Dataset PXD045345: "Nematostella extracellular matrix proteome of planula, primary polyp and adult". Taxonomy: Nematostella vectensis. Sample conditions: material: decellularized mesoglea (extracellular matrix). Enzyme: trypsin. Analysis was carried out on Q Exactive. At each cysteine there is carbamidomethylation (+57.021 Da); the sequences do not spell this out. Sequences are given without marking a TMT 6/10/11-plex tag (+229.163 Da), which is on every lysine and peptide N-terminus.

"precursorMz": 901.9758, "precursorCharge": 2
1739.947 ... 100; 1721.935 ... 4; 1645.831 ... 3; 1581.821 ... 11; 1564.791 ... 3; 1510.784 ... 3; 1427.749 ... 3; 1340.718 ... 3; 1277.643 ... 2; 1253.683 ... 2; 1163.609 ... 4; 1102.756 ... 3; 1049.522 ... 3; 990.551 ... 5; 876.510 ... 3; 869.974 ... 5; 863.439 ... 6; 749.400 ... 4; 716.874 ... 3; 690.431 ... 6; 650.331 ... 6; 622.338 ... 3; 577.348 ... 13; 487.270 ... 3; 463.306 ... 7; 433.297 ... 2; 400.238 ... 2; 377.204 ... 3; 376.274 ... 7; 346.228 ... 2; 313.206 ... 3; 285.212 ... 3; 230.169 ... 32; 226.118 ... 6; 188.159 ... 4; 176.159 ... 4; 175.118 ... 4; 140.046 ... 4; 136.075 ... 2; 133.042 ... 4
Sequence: M[Oxidation]SSYVNWINSK 0.99
Calculated mass: 1801.9439 Da | Precursor error: -3.8 ppm | Explained intensity: 37% | Bond coverage: 7 of 10 | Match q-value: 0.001 | Taxon: Nematostella vectensis | Measured neutral mass: 1801.937 Da
Peak labels:
136.075  imm. Y
230.169  tag ion
376.274  y1
377.204  b1
400.238  b2-CH4SO
463.306  y2
487.270  y6-NH3++
577.348  y3
650.331  b4-CH4SO
690.431  y4
749.400  b5-CH4SO
863.439  b6-CH4SO
869.974  p-CH4SO++
876.510  y5
990.551  y6
1049.522  b7-CH4SO